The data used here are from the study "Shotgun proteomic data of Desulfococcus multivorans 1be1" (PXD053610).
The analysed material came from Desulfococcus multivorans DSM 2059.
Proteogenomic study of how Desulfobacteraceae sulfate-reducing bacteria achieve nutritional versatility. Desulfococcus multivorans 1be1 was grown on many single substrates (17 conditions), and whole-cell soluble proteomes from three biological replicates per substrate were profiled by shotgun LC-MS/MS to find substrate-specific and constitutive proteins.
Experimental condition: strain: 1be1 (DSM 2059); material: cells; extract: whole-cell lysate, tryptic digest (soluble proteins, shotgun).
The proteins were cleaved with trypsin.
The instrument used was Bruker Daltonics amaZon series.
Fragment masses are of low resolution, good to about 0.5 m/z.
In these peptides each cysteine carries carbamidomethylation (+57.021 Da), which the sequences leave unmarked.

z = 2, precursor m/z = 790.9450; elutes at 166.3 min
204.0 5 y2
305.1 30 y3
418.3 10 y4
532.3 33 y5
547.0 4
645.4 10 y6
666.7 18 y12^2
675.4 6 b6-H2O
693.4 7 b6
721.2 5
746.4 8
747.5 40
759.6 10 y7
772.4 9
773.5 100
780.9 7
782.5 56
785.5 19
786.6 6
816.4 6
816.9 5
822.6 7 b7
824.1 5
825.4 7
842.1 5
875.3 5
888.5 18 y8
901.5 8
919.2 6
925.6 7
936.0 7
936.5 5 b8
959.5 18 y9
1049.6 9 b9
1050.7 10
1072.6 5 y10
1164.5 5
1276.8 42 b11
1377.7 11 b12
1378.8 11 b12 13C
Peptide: TFLFLAENLNLTGK
Confidence in the match: near certain
Competing matches: none
Modifications: none | Formula: C74H117N17O21 | Precursor error: +9.1 ppm | Backbone bonds with an ion: 10 of 13 | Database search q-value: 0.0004 | Organism: Desulfococcus multivorans | Measured neutral mass: 1579.875 Da